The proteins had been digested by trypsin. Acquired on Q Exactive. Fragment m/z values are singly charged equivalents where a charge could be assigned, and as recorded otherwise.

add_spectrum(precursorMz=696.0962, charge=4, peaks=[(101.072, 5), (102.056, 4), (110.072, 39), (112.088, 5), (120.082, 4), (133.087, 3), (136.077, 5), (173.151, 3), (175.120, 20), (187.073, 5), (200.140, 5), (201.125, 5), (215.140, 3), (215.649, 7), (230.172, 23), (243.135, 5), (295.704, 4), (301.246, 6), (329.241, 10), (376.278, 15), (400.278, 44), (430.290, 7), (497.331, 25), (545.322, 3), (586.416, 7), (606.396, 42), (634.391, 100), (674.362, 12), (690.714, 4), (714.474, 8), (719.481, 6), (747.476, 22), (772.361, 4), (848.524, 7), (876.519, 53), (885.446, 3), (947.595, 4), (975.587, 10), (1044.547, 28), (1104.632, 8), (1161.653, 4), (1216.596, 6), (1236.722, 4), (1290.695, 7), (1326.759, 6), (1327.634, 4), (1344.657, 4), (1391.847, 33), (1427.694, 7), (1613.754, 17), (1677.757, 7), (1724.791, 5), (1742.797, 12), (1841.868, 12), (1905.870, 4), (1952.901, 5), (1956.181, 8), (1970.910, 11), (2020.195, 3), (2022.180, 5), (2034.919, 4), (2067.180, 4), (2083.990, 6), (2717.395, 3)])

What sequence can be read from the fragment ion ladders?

The uncharged mass of the precursor at m/z 696.0962 (4+) is 2780.356 Da.

From a start of water plus a proton (19.018), the y ions read from the C-terminal end:
y1 175.120: +156.102 = R
y3 430.290: +255.170 = a gap consistent with R + V
y4 545.322: +115.032 = D
y5 674.362: +129.040 = E
y 1044.547: +370.185 = an unread stretch
y 1216.596: +172.049 = a gap consistent with D + G
y 1344.657: +128.061 = Q
y 1677.757: +333.100 = a gap consistent with M(+15.99) + W
y 1905.870: +228.113 = a gap consistent with D + L/I, or E + V, or M + P
y 2034.919: +129.049 = E
Last y ion to MH+: 746.44 = a gap consistent with C(+57.02) + K(+229.16), after taking off the terminal +229.16

The b series goes from the N-terminus, and its starting value is a proton (1.007):
b1 329.241: +328.234 = V with the terminal +229.16
b2 400.278: +71.037 = A
b3 497.331: +97.053 = P
b4 634.391: +137.060 = H
b5 747.476: +113.085 = L/I
b6 876.519: +129.043 = E
b7 975.587: +99.068 = V
b8 1104.632: +129.045 = E
b9 1161.653: +57.021 = G
b10 1290.695: +129.042 = E

The complement of y 1344.657 lies 147.02 from b 1290.695: M(+15.99)

What the steps support is (tmt)-VAPHLEVEGEM(ox)Q[172.049][370.185]ED[255.170]R; they leave the rest open. L = Leu or Ile.

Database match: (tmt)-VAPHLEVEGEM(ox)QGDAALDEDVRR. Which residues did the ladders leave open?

172.049: GD, 172.048 by calculation
370.185: AALD, 370.185 by calculation
255.170: VR, 255.170 by calculation
The peptide's calculated mass is 2780.360 Da.

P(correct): 99%
Peak identities: Imm-Q 101.072, Imm-E 102.056, Imm-H 110.072, Imm-R-NH3 112.088, y1 175.120, EG internal 187.073, LE-CO internal 215.140, y3++ 215.649, cleaved tag 230.172, LE internal 243.135, a1 301.246, b1 329.241, b2 400.278, y3 430.290, b3 497.331, y4 545.322, a4 606.396, b4 634.391, y5 674.362, a5 719.481, b5 747.476, y6-NH3 772.361, a6 848.524, b6 876.519, y7-NH3 885.446, a7 947.595, b7 975.587, y9 1044.547, b8 1104.632, b9 1161.653, y11 1216.596, b10 1290.695, y12-NH3 1327.634, y12 1344.657, y13-CH4SO 1427.694, y15-CH4SO 1613.754, y15 1677.757, y16-CH4SO 1742.797, y17-CH4SO 1841.868, y17 1905.870, y18-CH4SO 1970.910, y18 2034.919, y19-CH4SO 2083.990